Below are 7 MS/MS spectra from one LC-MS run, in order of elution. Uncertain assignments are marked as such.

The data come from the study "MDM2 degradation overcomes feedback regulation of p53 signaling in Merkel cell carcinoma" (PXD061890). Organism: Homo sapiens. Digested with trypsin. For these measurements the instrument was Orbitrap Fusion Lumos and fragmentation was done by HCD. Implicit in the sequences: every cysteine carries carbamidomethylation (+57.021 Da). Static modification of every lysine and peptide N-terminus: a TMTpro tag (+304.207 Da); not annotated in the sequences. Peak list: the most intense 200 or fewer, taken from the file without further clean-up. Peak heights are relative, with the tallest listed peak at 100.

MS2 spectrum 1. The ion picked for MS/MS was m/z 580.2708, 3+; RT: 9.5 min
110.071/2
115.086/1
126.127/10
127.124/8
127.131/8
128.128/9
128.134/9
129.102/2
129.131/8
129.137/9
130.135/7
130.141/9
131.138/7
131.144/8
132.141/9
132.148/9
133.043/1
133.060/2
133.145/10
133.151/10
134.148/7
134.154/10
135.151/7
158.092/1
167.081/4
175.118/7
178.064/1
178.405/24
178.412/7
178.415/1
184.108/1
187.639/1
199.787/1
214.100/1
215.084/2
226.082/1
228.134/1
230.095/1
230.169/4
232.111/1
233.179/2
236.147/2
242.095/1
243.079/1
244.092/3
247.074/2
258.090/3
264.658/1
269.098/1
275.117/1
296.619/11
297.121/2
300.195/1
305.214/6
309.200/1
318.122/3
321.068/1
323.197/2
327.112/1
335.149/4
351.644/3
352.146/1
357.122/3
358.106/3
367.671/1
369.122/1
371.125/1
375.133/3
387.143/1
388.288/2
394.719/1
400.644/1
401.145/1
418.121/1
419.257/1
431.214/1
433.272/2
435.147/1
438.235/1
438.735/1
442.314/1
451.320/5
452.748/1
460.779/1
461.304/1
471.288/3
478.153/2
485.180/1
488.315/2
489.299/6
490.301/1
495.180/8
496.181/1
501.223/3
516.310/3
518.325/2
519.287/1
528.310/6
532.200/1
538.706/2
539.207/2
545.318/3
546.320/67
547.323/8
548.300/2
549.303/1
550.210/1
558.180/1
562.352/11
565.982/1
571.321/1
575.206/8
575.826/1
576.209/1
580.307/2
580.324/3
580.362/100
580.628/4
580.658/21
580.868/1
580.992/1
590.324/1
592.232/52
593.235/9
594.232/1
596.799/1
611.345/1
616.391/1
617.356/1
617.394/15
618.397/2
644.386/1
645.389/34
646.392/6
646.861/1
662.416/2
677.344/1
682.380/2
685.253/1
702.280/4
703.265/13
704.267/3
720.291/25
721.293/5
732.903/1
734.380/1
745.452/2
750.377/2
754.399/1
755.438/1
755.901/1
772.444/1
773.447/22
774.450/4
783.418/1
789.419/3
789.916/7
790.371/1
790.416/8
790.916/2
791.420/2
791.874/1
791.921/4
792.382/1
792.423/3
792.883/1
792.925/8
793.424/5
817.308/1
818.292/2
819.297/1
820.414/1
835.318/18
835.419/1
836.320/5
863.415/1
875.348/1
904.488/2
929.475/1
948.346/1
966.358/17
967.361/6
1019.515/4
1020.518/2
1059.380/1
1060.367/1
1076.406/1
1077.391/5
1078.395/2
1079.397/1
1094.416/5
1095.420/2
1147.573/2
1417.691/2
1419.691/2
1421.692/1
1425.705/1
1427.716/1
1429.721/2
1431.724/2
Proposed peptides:
1. PSGVQMDQPCCR: very strong
Elemental formula: C63[13C]7H116N20[15N]2O23S3
From protein: Endophilin-A1 (SH3GL2, Q99962)
What each peak is: reporter (126.127), reporter (127.124), reporter (127.131), reporter (128.128), reporter (128.134), reporter (129.131), reporter (129.137), reporter (130.135), reporter (130.141), reporter (131.138), reporter (131.144), reporter (132.141), reporter (132.148), immonium C(cam) (133.043), reporter (133.145), reporter (133.151), reporter (134.148), reporter (134.154), reporter (135.151), y1-17 (158.092), y1 (175.118), int VQ (228.134), int PC-28 (230.095), int DQ (244.092), int MD (247.074), int PC (258.090), y4^2 (296.619), y4^2 iso1 (297.121), intact tag (305.214), y2-17 (318.122), int CC (321.068), y2 (335.149), int QMD (375.133), int PCC (418.121), a2 (461.304), b2-18 (471.288), y3-17 (478.153), b2 (489.299), b2 iso1 (490.301), y3 (495.180), y3 iso1 (496.181), a3 (518.325), b3-18 (528.310), y8-18^2 (538.706), y8-18^2 iso1 (539.207), b3 (546.320), b3 iso1 (547.323), y4-17 (575.206), y4-17 iso1 (576.209), y4 (592.232), y4 iso1 (593.235), a4 (617.394), a4 iso1 (618.397), b4 (645.389), b4 iso1 (646.392), y5-17 (703.265), y5-17 iso1 (704.267), y5 (720.291), y5 iso1 (721.293), a5 (745.452), b5-18 (755.438), b5 (773.447), b5 iso1 (774.450), y6-18 (817.308), y6-17 (818.292), y6-17 iso1 (819.297), y6 (835.318), y6 iso1 (836.320), b6 (904.488), y7-18 (948.346), y7 (966.358), y7 iso1 (967.361), b7 (1019.515), b7 iso1 (1020.518), y8-18 (1076.406), y8-17 (1077.391), y8-17 iso1 (1078.395), y8-17 iso2 (1079.397), y8 (1094.416), y8 iso1 (1095.420), b8 (1147.573)

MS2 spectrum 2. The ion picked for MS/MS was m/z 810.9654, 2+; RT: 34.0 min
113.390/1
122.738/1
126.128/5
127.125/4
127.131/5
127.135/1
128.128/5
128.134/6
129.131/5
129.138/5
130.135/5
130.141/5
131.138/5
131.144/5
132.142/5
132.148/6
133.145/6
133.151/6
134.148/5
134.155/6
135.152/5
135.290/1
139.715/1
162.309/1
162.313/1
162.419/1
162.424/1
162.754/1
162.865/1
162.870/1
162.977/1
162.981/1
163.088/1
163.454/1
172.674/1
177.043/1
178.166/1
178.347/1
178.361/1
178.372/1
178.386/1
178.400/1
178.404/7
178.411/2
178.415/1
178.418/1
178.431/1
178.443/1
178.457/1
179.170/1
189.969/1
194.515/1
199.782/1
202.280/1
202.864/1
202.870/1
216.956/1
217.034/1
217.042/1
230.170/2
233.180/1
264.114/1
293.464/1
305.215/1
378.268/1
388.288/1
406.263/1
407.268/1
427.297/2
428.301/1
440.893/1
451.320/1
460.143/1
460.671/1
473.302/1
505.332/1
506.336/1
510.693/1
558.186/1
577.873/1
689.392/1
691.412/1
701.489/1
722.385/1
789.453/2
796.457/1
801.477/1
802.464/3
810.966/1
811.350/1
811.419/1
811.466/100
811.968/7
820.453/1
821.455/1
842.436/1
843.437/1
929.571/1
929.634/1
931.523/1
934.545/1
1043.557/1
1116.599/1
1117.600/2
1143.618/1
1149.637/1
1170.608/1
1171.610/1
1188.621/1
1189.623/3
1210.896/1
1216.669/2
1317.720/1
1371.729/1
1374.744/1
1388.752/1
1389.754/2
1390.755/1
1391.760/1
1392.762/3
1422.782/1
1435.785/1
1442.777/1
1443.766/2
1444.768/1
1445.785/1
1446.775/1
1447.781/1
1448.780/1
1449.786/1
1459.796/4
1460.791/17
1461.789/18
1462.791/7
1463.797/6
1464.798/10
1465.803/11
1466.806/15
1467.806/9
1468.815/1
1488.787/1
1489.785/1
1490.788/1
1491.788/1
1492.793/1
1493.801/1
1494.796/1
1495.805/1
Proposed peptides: none found

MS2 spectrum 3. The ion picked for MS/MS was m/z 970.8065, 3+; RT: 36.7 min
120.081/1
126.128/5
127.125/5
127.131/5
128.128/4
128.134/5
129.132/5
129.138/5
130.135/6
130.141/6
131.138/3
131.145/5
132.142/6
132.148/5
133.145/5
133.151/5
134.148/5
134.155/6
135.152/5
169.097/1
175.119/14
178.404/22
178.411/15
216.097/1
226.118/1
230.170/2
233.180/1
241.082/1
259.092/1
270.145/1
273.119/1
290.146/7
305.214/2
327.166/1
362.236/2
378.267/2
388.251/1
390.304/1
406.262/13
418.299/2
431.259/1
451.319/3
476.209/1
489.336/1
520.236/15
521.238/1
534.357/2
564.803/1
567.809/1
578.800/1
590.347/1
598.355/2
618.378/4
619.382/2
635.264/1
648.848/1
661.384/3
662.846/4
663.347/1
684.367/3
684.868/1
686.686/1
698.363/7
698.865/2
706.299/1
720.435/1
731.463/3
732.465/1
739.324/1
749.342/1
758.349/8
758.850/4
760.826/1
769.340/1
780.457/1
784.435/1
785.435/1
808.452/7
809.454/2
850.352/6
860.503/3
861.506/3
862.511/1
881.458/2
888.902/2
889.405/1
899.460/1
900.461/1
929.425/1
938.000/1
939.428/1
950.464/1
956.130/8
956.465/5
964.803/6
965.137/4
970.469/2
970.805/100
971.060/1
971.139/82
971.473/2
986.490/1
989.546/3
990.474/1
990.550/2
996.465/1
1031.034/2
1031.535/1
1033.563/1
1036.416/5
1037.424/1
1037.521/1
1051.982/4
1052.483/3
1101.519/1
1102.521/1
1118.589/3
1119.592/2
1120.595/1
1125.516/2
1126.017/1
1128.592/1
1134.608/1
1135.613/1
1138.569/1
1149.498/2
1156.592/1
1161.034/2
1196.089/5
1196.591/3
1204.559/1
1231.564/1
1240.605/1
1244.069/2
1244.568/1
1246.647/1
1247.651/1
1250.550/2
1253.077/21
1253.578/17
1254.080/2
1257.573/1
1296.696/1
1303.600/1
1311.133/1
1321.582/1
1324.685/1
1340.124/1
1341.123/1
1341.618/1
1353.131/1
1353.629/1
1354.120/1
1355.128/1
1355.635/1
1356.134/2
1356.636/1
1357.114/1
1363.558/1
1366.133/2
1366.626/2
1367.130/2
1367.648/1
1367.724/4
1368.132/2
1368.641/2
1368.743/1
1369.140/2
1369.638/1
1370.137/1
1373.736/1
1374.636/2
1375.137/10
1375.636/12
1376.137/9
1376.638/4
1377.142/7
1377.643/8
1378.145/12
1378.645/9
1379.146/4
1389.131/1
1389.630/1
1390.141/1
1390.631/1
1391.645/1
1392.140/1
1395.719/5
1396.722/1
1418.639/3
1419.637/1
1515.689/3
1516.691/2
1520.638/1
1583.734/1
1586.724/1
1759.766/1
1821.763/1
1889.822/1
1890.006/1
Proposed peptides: unknown

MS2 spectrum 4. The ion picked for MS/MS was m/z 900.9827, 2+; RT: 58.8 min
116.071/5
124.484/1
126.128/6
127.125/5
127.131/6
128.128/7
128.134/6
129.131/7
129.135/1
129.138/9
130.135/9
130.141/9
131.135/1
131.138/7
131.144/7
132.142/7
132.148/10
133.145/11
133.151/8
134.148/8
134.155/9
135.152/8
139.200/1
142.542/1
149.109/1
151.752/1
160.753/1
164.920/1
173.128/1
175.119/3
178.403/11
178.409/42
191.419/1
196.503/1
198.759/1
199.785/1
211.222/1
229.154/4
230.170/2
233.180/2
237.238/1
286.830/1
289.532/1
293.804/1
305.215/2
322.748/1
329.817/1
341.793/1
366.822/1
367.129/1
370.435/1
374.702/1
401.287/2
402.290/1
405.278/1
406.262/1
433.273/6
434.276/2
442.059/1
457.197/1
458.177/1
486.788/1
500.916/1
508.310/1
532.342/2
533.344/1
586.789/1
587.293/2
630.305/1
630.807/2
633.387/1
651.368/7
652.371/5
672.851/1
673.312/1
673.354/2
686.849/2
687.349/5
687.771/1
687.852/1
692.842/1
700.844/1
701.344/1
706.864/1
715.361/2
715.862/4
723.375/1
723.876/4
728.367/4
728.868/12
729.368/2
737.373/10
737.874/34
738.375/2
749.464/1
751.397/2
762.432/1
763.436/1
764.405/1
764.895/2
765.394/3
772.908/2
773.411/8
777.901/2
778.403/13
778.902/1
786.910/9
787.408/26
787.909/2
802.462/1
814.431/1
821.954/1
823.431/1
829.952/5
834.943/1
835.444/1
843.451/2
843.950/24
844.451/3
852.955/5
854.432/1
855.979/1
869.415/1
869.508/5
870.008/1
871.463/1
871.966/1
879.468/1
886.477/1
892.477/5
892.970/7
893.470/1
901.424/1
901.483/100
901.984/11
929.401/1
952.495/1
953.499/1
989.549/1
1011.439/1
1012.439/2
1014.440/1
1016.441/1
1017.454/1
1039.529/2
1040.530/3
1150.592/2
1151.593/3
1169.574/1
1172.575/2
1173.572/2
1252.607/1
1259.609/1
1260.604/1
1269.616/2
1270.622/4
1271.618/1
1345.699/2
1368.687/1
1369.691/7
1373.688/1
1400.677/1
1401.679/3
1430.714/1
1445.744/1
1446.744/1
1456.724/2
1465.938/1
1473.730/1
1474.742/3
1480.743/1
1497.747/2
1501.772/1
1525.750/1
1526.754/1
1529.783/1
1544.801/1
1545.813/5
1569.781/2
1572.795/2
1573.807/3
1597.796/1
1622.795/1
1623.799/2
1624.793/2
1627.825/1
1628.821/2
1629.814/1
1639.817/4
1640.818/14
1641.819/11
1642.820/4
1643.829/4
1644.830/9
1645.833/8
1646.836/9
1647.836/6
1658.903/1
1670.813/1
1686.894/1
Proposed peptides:
1. QVTESVSDSITVLP, carrying a sodium ion in place of a proton (+21.982 Da) at an undetermined site: weak
What each peak is: y1 (116.071), reporter (126.128), reporter (127.125), reporter (127.131), reporter (128.128), reporter (128.134), reporter (129.131), reporter (129.135), reporter (129.138), reporter (130.135), reporter (130.141), reporter (131.135), reporter (131.138), reporter (131.144), reporter (132.142), reporter (132.148), reporter (133.145), reporter (133.151), reporter (134.148), reporter (134.155), reporter (135.152), y2 (229.154), intact tag (305.215), a1 (405.278), b1 (433.273), b1 iso1 (434.276), b2 (532.342), b2 iso1 (533.344), b3 (633.387), b4 (762.432), b4 iso1 (763.436), y9 (952.495), y9 iso1 (953.499), y10 (1039.529), b8 (1172.575), b8 iso1 (1173.572), b9 (1259.609), b9 iso1 (1260.604), y12 (1269.616), y12 iso1 (1270.622), y12 iso2 (1271.618), y13 (1368.687), a11 (1445.744), a11 iso1 (1446.744), b11-17 (1456.724), b11 (1473.730), a12 (1544.801), b12 (1572.795), b12 iso1 (1573.807)

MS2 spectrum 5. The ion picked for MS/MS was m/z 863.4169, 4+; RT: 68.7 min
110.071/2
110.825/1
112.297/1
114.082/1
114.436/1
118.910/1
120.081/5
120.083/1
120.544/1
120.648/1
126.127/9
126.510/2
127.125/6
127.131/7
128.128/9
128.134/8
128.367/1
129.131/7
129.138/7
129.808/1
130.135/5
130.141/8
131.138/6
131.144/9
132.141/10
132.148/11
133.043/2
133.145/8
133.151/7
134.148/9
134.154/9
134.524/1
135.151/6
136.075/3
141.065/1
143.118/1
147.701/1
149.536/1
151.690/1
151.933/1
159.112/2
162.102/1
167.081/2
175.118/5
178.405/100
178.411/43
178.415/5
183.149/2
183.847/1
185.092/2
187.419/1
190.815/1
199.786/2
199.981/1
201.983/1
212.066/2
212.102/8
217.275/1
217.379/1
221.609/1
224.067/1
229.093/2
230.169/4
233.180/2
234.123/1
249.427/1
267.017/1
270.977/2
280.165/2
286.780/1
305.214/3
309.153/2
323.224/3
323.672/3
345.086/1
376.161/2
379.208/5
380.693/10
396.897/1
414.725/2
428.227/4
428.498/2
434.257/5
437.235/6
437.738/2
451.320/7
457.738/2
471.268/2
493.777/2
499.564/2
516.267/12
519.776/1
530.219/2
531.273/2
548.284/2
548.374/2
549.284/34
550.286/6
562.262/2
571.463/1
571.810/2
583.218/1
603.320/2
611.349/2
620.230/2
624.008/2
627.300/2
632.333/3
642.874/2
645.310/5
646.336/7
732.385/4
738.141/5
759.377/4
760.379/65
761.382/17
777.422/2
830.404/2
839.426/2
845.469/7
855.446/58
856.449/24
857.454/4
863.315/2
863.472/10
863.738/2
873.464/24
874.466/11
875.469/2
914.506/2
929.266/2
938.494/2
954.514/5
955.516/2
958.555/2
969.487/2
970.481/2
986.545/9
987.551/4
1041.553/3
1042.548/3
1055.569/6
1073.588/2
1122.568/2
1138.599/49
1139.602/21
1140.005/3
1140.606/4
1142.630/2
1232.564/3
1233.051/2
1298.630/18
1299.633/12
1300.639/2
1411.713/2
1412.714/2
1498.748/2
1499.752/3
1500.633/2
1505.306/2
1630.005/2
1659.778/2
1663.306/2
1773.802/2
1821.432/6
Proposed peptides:
1. EDPNLISVNNFEDCSLCPSVPIEHGFR picked at isotope +1: strong
Elemental formula: C143[13C]7H230N38[15N]2O49S2
From protein: Protein TASOR (TASOR, Q9UK61)
What each peak is: immonium H (110.071), immonium F (120.081), reporter (126.127), reporter (127.125), reporter (127.131), reporter (128.128), reporter (128.134), reporter (129.131), reporter (129.138), reporter (130.135), reporter (130.141), reporter (131.138), reporter (131.144), reporter (132.141), reporter (132.148), immonium C(cam) (133.043), reporter (133.145), reporter (133.151), reporter (134.148), reporter (134.154), reporter (135.151), int PS-18 (167.081), y1 (175.118), int PS (185.092), int PN (212.102), int NN (229.093), intact tag (305.214), int NNF (376.161), y3 (379.208), y7^2 (428.227), b1 (434.257), y4 (516.267), b2-18 (531.273), b2 (549.284), b2 iso1 (550.286), y5-18 (627.300), y5 (645.310), b3 (646.336), a4 (732.385), b4 (760.379), b4 iso1 (761.382), a5 (845.469), y7 (855.446), y7 iso1 (856.449), y7 iso2 (857.454), b5 (873.464), b5 iso1 (874.466), b5 iso2 (875.469), y8 (954.514), y8 iso1 (955.516), a6 (958.555), b6 (986.545), b6 iso1 (987.551), y9 (1041.553), y9 iso1 (1042.548), b7-18 (1055.569), b7 (1073.588), y10 (1138.599), y10 iso1 (1139.602), y10 iso2 (1140.606), y21^2 (1232.564), y11 (1298.630), y11 iso1 (1299.633), y11 iso2 (1300.639), y12 (1411.713), y12 iso1 (1412.714), y13 (1498.748), y13 iso1 (1499.752), y15 (1773.802)

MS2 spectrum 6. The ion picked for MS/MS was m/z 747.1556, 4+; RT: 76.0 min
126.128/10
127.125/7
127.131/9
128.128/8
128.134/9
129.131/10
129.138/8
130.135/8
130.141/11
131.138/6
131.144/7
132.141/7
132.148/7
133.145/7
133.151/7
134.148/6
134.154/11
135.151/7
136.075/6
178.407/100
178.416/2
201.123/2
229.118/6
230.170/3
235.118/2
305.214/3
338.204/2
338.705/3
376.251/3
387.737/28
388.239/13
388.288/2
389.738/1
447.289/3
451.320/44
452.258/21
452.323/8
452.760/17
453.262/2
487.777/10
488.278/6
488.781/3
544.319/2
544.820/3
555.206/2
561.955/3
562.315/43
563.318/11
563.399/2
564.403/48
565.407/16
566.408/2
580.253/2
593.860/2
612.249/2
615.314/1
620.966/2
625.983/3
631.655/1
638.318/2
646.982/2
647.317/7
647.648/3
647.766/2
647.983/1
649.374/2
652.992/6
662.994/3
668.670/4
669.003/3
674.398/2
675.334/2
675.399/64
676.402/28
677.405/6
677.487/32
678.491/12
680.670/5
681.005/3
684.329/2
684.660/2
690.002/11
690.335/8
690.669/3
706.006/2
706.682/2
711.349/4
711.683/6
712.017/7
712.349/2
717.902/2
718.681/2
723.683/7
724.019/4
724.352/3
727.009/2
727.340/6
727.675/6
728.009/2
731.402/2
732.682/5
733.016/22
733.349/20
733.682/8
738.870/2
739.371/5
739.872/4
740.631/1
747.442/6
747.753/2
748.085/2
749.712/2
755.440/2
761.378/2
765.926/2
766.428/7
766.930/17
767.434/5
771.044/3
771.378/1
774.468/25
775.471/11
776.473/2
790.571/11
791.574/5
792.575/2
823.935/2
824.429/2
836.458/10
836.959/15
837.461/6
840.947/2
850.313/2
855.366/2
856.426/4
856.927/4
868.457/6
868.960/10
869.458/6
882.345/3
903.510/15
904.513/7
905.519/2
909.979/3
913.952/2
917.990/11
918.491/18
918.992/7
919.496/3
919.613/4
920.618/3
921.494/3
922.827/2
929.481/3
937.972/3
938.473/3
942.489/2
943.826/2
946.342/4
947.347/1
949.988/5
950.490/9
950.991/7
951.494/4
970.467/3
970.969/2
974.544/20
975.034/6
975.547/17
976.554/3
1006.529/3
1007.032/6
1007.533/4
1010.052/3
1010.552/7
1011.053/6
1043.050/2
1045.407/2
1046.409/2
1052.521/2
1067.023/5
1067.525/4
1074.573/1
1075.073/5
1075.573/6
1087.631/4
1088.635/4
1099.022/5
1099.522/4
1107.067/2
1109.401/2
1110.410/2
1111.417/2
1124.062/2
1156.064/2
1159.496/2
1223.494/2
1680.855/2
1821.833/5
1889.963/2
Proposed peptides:
1. AADLVEALYGM[Oxidation]PHNNQEIILK and a sodium ion in place of a proton (+21.982 Da), position not fixed by the fragments: strong
What each peak is: reporter (126.128), reporter (127.125), reporter (127.131), reporter (128.128), reporter (128.134), reporter (129.131), reporter (129.138), reporter (130.135), reporter (130.141), reporter (131.138), reporter (131.144), reporter (132.141), reporter (132.148), reporter (133.145), reporter (133.151), reporter (134.148), reporter (134.154), reporter (135.151), immonium Y (136.075), int DL-28 (201.123), int DL (229.118), int PH (235.118), intact tag (305.214), b1 (376.251), b2 (447.289), y1 (451.320), y1 iso1 (452.323), b3 (562.315), b3 iso1 (563.318), y2 (564.403), y2 iso1 (565.407), y2 iso2 (566.408), y8^2 (649.374), b4 (675.399), b4 iso1 (676.402), b4 iso2 (677.405), y3 (677.487), y3 iso1 (678.491), y9^2 (717.902), y10^2 (766.428), b5 (774.468), b5 iso1 (775.471), b5 iso2 (776.473), y4 (790.571), y4 iso1 (791.574), y4 iso2 (792.575), y12-64^2 (836.458), y12-64^2 iso1 (836.959), y12-64^2 iso2 (837.461), y12^2 (868.457), y12^2 iso1 (868.960), y12^2 iso2 (869.458), b6 (903.510), b6 iso1 (904.513), b6 iso2 (905.519), y13-64^2 (917.990), y13-64^2 iso1 (918.491), y13-64^2 iso2 (918.992), y13-64^2 iso3 (919.496), y13^2 (949.988), y13^2 iso1 (950.490), y13^2 iso2 (950.991), y13^2 iso3 (951.494), b7 (974.544), b7 iso1 (975.547), b7 iso2 (976.554), y14^2 (1006.529), y14^2 iso1 (1007.032), y14^2 iso2 (1007.533), b8 (1087.631), b8 iso1 (1088.635)

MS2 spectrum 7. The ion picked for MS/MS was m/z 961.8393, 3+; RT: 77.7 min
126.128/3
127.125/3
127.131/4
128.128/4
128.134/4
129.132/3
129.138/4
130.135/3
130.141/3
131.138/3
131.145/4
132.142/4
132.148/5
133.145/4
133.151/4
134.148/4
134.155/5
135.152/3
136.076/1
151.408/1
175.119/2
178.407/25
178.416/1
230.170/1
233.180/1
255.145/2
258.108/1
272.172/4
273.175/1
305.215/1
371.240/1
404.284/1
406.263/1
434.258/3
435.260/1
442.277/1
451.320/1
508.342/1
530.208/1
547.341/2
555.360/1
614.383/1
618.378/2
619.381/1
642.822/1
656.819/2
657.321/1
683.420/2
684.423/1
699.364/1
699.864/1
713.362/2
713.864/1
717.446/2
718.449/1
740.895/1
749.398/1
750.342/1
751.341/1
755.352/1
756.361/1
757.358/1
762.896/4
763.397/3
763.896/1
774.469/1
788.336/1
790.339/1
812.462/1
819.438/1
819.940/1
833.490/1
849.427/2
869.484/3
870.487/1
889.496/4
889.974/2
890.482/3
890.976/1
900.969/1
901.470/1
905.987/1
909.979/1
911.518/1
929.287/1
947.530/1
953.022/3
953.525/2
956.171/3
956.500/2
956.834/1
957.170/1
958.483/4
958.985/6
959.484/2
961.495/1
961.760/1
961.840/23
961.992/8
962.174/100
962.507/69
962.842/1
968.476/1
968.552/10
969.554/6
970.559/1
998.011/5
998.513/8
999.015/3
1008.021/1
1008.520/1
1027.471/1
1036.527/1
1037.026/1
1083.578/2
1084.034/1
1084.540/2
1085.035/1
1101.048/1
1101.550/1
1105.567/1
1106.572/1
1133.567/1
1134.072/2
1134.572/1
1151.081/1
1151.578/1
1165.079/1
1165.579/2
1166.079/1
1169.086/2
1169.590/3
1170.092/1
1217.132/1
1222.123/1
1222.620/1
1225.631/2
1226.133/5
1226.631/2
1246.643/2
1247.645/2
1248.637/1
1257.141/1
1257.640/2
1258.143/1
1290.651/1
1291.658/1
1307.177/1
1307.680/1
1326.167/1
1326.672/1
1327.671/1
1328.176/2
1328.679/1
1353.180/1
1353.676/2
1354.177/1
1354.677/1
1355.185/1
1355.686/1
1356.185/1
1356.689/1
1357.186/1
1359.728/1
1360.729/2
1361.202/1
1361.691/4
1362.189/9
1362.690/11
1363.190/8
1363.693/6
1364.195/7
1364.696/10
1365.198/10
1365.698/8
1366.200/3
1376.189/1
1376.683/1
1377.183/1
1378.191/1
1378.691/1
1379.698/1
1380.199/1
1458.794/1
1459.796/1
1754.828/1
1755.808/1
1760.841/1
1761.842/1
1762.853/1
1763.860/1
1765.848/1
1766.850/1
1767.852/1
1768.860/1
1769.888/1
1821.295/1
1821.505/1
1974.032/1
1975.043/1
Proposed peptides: no peptide assigned